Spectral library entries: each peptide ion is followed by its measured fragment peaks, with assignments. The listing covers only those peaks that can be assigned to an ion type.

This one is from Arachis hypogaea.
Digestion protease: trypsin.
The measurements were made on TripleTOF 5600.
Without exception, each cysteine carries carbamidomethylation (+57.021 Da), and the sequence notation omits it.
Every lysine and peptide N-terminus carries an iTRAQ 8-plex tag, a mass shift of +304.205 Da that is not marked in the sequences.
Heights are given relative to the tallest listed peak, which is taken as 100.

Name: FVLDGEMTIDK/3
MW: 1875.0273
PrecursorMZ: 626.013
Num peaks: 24
102.055 5 immonium E
104.052 8 immonium M
173.056 5 internal DG
187.070 6 internal GE
215.084 9 internal MT-18
229.119 9 internal LD
233.095 7 internal MT
302.099 7 internal DGE
305.211 21 cleaved tag
424.284 21 a(1)
451.315 54 y(1)
452.279 100 b(1)
523.351 12 a(2)
551.348 69 b(2)
566.343 84 y(2)
664.434 25 b(3)
679.423 21 y(3)
779.465 14 b(4)
780.469 25 y(4)
836.484 14 b(5)
947.502 5 b(6)-18
965.525 54 b(6)
1096.570 5 b(7)
1179.593 8 b(8)-18
How sure: almost certain, 99%

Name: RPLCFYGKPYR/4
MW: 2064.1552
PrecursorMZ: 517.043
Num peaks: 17
112.086 14 immonium R-17
136.075 58 immonium Y
158.093 13 y(1)-17
175.117 40 y(1)
305.210 30 cleaved tag
418.208 23 y(3)-17
435.240 14 y(3)
461.308 11 b(1)
544.314 18 y(6)(2+)
643.452 20 a(3)
654.422 9 b(3)-17
803.477 12 a(4)
831.478 19 b(4)
1198.628 12 b(7)
1234.696 14 y(7)
1394.705 12 y(8)
2065.142 100 p
How sure: almost certain, 99%

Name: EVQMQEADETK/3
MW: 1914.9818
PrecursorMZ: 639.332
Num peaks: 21
101.072 7 immonium Q
104.054 7 immonium M
258.108 9 internal QE
260.106 11 internal QM
406.267 6 a(1)
434.250 100 b(1)
451.316 24 y(1)
505.332 10 a(2)
533.320 59 b(2)
552.363 30 y(2)
633.388 9 a(3)
661.378 62 b(3)
764.428 10 a(4)
778.431 5 y(4)-18
792.432 17 b(4)
796.449 7 y(4)
867.470 10 y(5)
920.464 11 b(5)
996.518 11 y(6)
1049.505 11 b(6)
1235.595 6 b(8)
How sure: almost certain, 99%